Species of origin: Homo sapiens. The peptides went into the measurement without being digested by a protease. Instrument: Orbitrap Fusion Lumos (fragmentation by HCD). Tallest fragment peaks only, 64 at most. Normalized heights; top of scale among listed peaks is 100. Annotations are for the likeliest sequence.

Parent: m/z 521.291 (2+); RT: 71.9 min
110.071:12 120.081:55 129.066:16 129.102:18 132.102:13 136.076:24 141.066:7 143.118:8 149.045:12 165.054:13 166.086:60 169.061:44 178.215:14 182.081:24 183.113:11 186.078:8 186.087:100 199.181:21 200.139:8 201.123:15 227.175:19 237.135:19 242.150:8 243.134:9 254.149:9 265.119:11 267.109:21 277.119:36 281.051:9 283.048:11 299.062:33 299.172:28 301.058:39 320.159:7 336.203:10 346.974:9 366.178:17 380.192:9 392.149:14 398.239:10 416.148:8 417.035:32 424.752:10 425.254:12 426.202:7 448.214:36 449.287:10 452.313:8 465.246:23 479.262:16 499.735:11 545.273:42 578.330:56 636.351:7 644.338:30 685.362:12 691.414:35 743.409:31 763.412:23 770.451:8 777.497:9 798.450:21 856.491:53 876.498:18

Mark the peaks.
y1 166.086, y4 545.273, y5 644.338, y6 743.409, y7 856.491, b2 186.087, b3 299.172, b4 398.239, b7 763.412, b8 876.498, b2-NH3 169.061, internal VVH 336.203, internal VHE 366.178, internal HEL 380.192, internal LVVH 449.287, internal VVHE 465.246, internal VHEL 479.262, imm H 110.071, imm F 120.081

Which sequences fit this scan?
  GQLVVHELF [0.99]